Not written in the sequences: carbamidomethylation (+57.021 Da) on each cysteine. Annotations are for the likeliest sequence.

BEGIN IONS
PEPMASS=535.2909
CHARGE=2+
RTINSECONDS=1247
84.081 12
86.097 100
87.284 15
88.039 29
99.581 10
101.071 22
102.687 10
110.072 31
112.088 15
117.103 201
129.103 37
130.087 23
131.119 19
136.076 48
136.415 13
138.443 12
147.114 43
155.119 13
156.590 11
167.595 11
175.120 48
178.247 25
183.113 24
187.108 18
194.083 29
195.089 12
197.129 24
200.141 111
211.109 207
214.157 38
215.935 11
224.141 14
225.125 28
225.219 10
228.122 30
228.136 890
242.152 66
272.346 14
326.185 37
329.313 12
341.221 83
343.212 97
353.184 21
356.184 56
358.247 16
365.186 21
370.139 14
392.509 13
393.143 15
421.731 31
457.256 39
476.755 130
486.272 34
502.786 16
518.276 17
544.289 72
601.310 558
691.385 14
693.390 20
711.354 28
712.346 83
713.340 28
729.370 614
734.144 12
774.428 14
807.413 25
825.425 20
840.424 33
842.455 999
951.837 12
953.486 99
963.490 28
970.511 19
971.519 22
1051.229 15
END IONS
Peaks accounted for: Imm-L/I 86.097, Imm-Q 101.071, Imm-R-NH3 112.088, y1+ 175.120, a2+ 200.141, b2-NH3+ 211.109, int(QI-CO) 214.157, b2+ 228.136, int(QI) 242.152, y3-NH3+ 326.185, b3+ 341.221, y3+ 343.212, y7-H2O++ 356.184, y7++ 365.186, y8++ 421.731, y4+ 457.256, y9-H2O++ 476.755, y5+ 544.289, y6+ 601.310, y7-H2O+ 711.354, y7-NH3+ 712.346, y7+ 729.370, b8-NH3+ 807.413, y8-NH3+ 825.425, y8+ 842.455, y9-NH3+ 953.486, y9+ 970.511, y9+ isotope 971.519
Suggested sequence: VQIQGSNPAR
Chance of being right: 99%
Mods: none
Mass error: -0.3 ppm
Backbone bonds with an ion: 8 of 9
Specificity: one end was not made by the enzyme
Residues whose order the peaks leave open: P8-A9

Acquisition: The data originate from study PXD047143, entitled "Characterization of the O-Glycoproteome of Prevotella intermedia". Organism: Prevotella intermedia ATCC 25611 = DSM 20706. Prevotella intermedia was fractionated into membrane, soluble, detergent-extracted inner membrane and outer membrane vesicle samples to characterise its O-glycoproteome. Some membrane and vesicle samples were partially deglycosylated with trifluoromethanesulfonic acid. Proteins were separated by SDS-PAGE into 12 gel segments, digested and analysed by LC-MS/MS. Cells lysed and fractionated; SDS-PAGE into 12 gel segments, in-gel trypsin digestion; Dionex UHPLC with Orbitrap Fusion Lumos, FAIMS, HCD/CID/ETD/EThcD. The sample: strain: ATCC 25611. The peptides come from proteins digested with trypsin. Tandem mass spectra were obtained on Orbitrap Fusion Lumos.